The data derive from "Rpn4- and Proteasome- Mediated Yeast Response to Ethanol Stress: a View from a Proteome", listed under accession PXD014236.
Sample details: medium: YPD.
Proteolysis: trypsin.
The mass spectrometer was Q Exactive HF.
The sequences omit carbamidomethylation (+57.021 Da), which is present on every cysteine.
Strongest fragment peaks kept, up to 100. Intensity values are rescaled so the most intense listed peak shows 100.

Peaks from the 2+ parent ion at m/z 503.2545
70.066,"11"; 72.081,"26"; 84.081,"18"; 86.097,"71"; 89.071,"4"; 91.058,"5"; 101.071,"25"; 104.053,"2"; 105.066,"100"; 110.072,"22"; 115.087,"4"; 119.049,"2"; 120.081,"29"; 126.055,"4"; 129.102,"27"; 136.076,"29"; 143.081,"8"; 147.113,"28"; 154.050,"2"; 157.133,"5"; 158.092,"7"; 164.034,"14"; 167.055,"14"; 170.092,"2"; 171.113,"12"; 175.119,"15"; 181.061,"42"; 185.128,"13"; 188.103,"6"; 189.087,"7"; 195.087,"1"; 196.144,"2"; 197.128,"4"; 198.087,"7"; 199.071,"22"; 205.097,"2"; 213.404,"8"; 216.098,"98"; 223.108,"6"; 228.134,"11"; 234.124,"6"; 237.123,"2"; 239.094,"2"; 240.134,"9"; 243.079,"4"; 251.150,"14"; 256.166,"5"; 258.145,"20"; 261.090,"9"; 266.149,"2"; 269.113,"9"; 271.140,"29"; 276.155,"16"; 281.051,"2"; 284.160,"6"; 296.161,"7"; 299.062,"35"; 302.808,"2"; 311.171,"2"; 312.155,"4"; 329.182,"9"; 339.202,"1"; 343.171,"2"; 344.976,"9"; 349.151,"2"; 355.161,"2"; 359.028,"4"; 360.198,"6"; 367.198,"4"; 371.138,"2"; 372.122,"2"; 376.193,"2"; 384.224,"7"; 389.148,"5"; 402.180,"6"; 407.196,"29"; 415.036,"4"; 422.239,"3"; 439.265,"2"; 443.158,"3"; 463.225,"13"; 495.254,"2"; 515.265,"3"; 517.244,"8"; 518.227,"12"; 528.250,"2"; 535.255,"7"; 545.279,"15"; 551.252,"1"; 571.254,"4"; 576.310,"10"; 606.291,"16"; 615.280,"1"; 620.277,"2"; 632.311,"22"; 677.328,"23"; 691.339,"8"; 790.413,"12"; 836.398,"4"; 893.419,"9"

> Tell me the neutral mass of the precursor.
M = (m/z − 1.00728) × 2 = 1004.494 Da.

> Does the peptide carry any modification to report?
Nope.

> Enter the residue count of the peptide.
9 amino acid residues.

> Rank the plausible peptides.
1. SQLAAQMEK, very strong, 99%

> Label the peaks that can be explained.
m/z 216.098: b2
m/z 86.097: imm. L/I
m/z 407.196: y3
m/z 271.140: internal AAQ
m/z 147.113: y1
m/z 129.102: y1-H2O
m/z 101.071: imm. Q
m/z 677.328: y6
m/z 199.071: b2-NH3
m/z 258.145: y2-H2O
m/z 84.081: imm. K-NH3
m/z 276.155: y2
m/z 606.291: y5
m/z 518.227: y4-NH3
m/z 790.413: y7
m/z 329.182: b3
m/z 517.244: y4-H2O
m/z 198.087: b2-H2O
m/z 384.224: internal QLAA
m/z 535.255: y4
m/z 188.103: a2
m/z 402.180: internal AAQM
m/z 389.148: internal QME
m/z 256.166: internal LAA
m/z 312.155: b3-NH3
m/z 104.053: imm. M
m/z 371.138: internal QME-H2O
m/z 311.171: b3-H2O